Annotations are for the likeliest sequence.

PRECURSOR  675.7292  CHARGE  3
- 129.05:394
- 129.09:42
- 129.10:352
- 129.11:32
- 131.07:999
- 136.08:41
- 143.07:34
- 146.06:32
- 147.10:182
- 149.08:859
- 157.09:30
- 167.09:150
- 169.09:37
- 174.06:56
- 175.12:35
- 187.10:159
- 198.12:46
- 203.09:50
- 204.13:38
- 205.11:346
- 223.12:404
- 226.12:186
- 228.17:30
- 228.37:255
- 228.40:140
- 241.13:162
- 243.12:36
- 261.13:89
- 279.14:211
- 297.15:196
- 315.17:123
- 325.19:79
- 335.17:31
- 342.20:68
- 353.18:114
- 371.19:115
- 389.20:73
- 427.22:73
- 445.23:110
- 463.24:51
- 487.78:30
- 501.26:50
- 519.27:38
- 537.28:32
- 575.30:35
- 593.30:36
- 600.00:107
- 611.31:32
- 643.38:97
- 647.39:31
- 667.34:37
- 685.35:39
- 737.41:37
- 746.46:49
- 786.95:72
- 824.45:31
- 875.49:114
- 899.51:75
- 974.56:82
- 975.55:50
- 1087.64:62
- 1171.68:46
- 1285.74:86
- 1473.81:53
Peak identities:
m/z 204.13: y2
m/z 647.39: y6
m/z 746.46: y7
m/z 875.49: y8
m/z 974.56: y9
m/z 487.78: y9^2
m/z 1087.64: y10
m/z 1285.74: y12
m/z 643.38: y12^2
m/z 1473.81: y14
m/z 737.41: y14^2
m/z 786.95: y15^2
m/z 899.51: y17^2
m/z 600.00: y17^3
m/z 228.17: b2
m/z 129.10: y1-18
m/z 1171.68: y11-17
m/z 129.11: immonium R
Best candidate: KVPQVSTPTLVEVSRSLGK - 90%
Modifications: none; Intensity explained: 18%; Bonds covered: 10 of 18; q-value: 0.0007; Protein: Albumin (ALB, P02769); Residues: 437-455

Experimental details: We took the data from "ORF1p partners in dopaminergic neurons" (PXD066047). Species in the dataset: Homo sapiens and Mus musculus. Experimental condition: material: differentiated dopaminergic neurons. The proteins were cleaved with trypsin. Instrument: Orbitrap Exploris 480 (fragmentation by HCD).